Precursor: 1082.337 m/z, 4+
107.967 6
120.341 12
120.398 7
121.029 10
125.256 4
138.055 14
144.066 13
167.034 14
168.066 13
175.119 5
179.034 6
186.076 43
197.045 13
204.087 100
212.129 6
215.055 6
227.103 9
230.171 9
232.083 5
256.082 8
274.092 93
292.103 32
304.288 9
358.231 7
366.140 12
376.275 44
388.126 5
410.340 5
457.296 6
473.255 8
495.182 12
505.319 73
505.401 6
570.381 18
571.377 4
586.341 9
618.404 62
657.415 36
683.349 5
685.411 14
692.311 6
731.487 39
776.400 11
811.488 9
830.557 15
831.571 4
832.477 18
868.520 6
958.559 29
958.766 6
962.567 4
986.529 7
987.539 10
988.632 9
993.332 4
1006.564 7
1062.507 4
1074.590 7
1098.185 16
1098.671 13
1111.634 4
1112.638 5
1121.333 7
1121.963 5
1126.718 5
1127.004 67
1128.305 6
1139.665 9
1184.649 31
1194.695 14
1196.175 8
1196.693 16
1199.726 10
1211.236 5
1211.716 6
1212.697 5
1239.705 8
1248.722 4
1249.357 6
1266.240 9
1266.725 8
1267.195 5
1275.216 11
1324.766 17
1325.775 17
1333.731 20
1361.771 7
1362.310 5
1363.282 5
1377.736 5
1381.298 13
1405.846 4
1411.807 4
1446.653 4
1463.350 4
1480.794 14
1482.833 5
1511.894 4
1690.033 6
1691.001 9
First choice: (tmt)-QVLSPGFPEPPK(tmt)TSSPLGISAVLLEK(tmt), carrying O-linked sugar of composition HexNAc1Hex1NeuAc2 (+947.323 Da) at an undetermined site
ID confidence: 90%
Measured neutral mass: 4325.319 Da
Annotated peaks: y1 376.275; y2 505.319; y3 618.404; y4 731.487; y5 830.557; y7 988.632; y17++ 1098.185; y19++ 1211.236; y22++ 1361.771; b1 358.231; b2 457.296; b3 570.381; b4 657.415; b6 811.488; b7 958.559; b9 1184.649; b12++ 868.520; b14++ 962.567; b18++ 1139.665; b19++ 1196.175; b20++ 1239.705; b21++ 1275.216; b22++ 1324.766; b23++ 1381.298; b21-H2O++ 1266.240; b21-NH3++ 1266.725; HexNAc fragment 138.055; HexNAc fragment 144.066; HexNAc-2H2O 168.066; HexNAc-H2O 186.076; HexNAc 204.087; NeuAc-H2O 274.092; NeuAc 292.103; HexHexNAc 366.140; Y0+++ 1127.004; Y1+++ 1194.695; internal PE 227.103; cleaved tag 230.171

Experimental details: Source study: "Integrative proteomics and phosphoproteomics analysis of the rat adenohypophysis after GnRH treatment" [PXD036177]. Species of origin: Rattus norvegicus. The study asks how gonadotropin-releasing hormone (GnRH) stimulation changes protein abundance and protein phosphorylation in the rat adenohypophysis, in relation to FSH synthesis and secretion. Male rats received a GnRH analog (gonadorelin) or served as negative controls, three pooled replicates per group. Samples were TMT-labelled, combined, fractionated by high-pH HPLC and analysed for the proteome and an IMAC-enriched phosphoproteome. The proteins had been digested by trypsin. The fragmentation method was HCD, and the measurements were made on Q Exactive HF.